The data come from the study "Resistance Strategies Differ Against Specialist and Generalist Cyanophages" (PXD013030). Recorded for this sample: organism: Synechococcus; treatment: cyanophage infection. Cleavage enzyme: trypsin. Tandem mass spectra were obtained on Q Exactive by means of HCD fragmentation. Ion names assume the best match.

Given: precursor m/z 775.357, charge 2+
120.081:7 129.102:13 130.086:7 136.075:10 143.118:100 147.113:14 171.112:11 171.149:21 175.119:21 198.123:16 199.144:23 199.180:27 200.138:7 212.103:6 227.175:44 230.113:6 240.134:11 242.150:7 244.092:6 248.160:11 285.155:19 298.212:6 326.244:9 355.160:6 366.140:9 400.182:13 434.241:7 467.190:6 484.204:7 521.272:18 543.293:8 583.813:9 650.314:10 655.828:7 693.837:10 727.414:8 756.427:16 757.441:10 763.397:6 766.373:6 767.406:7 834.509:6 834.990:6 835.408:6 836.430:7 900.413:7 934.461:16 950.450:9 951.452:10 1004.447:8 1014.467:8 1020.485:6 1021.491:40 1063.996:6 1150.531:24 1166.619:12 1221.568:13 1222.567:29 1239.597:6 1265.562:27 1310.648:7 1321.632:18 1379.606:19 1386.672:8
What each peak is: 147.113 y1+; 248.160 y2+; 434.241 y3+; 521.272 y4+; 650.314 y5+; 763.397 y6+; 934.461 y8+; 1021.491 y9+; 1150.531 y10+; 1265.562 y11+; 1379.606 y12+; 171.112 b1+; 285.155 b2+; 400.182 b3+; 900.413 b8+; 129.102 y1-H2O+; 130.086 y1-NH3+; 143.118 a1+
Likeliest peptide: (cam)-LNDESGNLESWTK
Estimated confidence: 85%
Modified residues: carbamidomethylation on the N-terminus
Formula: C65H100N18O26
Intensity explained: 42%
Backbone bonds with an ion: 11 of 12
Residues the ladder does not order: G6-N7